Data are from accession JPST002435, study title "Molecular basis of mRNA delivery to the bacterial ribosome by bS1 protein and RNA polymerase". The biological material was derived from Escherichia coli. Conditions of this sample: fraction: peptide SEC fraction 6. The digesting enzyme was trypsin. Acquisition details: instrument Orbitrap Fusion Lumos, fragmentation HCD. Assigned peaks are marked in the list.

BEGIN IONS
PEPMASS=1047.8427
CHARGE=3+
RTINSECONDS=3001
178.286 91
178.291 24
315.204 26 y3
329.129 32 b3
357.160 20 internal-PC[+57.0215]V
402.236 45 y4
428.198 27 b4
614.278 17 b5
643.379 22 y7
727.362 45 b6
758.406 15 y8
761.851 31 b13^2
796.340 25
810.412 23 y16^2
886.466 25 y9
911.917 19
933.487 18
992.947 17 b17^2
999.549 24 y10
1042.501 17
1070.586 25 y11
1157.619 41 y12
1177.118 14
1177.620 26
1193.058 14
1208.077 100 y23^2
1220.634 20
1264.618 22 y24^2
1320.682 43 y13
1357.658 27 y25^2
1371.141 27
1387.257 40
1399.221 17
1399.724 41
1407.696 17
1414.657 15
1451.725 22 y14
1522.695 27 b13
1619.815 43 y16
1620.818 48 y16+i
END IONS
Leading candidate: APC[+57.0215]VWLPGNHDFQPAMYSALQDAGISPAK (confidence 0.99)
PTMs: carbamidomethylation on C3; Precursor error: +6.8 ppm; Matched intensity: 64%; Cleavages seen: 15 of 28; Protein: 3',5'-cyclic adenosine monophosphate phosphodiesterase CpdA (cpdA, P0AEW5); Organism: Escherichia coli